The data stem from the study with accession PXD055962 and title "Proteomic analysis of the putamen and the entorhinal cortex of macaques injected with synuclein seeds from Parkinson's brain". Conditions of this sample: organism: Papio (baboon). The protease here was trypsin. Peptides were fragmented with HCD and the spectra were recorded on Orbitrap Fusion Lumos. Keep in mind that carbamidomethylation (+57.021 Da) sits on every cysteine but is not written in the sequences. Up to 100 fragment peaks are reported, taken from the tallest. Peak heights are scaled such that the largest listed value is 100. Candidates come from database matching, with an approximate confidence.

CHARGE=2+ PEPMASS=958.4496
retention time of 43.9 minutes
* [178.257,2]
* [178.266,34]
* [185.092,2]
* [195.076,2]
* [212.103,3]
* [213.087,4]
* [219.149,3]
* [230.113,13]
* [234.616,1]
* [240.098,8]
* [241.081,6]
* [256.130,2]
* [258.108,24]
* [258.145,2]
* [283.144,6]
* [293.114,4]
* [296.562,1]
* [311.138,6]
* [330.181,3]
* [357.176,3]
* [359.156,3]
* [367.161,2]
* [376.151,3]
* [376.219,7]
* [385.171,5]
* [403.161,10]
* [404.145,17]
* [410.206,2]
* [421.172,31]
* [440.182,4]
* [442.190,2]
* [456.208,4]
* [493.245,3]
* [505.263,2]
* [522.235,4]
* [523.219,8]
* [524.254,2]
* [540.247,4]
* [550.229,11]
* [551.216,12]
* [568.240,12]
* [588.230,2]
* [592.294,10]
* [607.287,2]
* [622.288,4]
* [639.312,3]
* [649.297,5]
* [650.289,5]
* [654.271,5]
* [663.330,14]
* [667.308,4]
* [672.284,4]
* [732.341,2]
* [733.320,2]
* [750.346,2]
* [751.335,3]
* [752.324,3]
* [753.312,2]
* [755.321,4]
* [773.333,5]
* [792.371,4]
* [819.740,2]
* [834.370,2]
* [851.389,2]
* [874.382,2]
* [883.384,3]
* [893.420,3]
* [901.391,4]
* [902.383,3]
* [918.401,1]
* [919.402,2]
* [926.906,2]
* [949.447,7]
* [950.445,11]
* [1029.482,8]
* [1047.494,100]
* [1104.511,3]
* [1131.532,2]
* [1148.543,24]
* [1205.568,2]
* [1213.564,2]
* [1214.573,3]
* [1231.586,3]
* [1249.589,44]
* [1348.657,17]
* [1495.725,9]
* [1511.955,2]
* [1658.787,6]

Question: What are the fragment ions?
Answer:
376.219  y3 +TQK
505.263  y4 +E
592.294  y5 +S
663.330  y6 +A
792.371  y7 +E
893.420  y8 +T
950.445  y9 +G
1047.494  y10 +P
524.254  y10++
1148.543  y11 +T
1249.589  y12 +T
1348.657  y13 +V
1495.725  y14 +F
1658.787  y15 +Y
258.108  b2 +QE
421.172  b3 +Y
568.240  b4 +F
667.308  b5 +V
258.145  y2-NH3
1029.482  y10-H2O
1231.586  y12-H2O
240.098  b2-H2O
241.081  b2-NH3
403.161  b3-H2O
404.145  b3-NH3
550.229  b4-H2O
551.216  b4-NH3
649.297  b5-H2O
750.346  b6-H2O
751.335  b6-NH3
851.389  b7-H2O
230.113  a2
540.247  a4
639.312  a5
949.447  precursor-H2O++
256.130  int TPG
283.144  int YF-CO
293.114  int EY
311.138  int YF
357.176  int TTPG
359.156  int ETQ
385.171  int PGTE
410.206  int YFV
440.182  int EYF
456.208  int PGTEA

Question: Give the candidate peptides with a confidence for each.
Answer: QEYFVTTPGTEASETQK
Match probability: 99%
Lower-ranked matches: n/a

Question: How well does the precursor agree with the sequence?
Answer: The calculated m/z comes out at 958.4496, for an error of 0.0 ppm.

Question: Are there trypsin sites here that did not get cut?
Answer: There are none.

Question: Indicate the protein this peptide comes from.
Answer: Ankyrin 2 (ANK2, A0A2I3MZ30, Papio anubis), residues 3778 to 3794.

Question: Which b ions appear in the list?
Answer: b2, b3, b4 and b5.